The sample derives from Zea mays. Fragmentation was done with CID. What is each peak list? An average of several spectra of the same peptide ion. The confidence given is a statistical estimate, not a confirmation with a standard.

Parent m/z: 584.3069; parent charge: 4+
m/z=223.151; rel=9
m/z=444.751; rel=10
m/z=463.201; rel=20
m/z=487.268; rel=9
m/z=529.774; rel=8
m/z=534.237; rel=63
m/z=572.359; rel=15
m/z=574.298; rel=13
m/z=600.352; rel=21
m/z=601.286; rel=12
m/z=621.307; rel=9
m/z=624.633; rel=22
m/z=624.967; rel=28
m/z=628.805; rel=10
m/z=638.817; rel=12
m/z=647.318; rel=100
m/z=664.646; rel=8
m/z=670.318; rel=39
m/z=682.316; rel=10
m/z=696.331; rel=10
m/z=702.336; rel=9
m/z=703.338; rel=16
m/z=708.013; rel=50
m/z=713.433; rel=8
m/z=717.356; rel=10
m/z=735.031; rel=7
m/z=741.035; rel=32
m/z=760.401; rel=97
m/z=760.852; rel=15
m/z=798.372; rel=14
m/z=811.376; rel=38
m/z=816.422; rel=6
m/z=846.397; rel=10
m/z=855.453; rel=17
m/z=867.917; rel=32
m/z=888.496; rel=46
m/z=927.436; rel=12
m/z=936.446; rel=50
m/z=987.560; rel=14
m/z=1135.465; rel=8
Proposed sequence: LVLHHLTDEEC[+57.0215]VKLLAQC[+57.0215]R
How sure: 99%
Mods: carbamidomethylation on C11 and carbamidomethylation on C18 | Chemical formula: C100H168N30O30S2 | Theoretical neutral mass: 2333.1984 Da | Matched intensity: 84% | Order not shown by the fragments: Q17-R19
Fragment assignments: 647.318 (y5) | 760.401 (y6) | 534.237 (y4) | 936.446 (y15^2+) | 708.013 (y17^3+) | 888.496 (y7) | 670.318 (y16^3+) | 811.376 (y13^2+) | 867.917 (y14^2+) | 741.035 (y18^3+) | 624.967 (y15^3+ isotope) | 624.633 (y15^3+) | 600.352 (b5) | 463.201 (y3) | 703.338 (y11^2+) | 760.852 (y12^2+) | 572.359 (a5) | 987.560 (y8) | 574.298 (y9^2+) | 638.817 (y10^2+) | 927.436 (y15-H2O^2+) | 444.751 (y7^2+) | 487.268 (internal-VLHH) | 713.433 (b6) | 529.774 (b9^2+)